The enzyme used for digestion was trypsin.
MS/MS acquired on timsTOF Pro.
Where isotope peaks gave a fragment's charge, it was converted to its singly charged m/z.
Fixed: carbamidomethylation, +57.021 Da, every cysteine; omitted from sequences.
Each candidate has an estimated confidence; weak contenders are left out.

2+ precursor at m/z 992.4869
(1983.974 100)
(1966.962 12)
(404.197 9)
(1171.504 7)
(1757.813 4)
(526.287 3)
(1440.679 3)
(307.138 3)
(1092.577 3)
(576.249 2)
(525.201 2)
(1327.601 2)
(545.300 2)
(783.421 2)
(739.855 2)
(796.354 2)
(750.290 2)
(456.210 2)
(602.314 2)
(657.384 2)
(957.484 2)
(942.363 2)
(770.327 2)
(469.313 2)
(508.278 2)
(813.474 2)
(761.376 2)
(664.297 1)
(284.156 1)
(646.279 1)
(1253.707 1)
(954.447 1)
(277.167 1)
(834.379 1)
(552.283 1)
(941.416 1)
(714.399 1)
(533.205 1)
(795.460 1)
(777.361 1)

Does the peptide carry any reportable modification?
No modification to report.

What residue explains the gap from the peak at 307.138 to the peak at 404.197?
Between the peaks lies a gap of 97.059, matching proline (P), for which the residue mass is 97.053.

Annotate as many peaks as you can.
* 307.138 = y2 +CK
* 404.197 = y3 +P
* 576.249 = y5 +GD
* 941.416 = y8 +HVE
* 1171.504 = y10 +TE
* 1327.601 = y12 +GV
* 664.297 = y12^2
* 1440.679 = y13 +L
* 1757.813 = y16 +TSE
* 657.384 = b6
* 714.399 = b7 +G
* 813.474 = b8 +V
* 526.287 = b5-H2O
* 795.460 = b8-H2O
* 1983.974 = p

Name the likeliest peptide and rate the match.
  LLTSELGVTEHVEGDPCK (very strong)

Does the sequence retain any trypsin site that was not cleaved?
No.

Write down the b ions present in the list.
b6, b7 and b8.

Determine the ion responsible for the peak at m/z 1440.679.
Ion y13 is the peak at m/z 1440.679: the last 13 residues (LGVTEHVEGDPCK), charge 1+.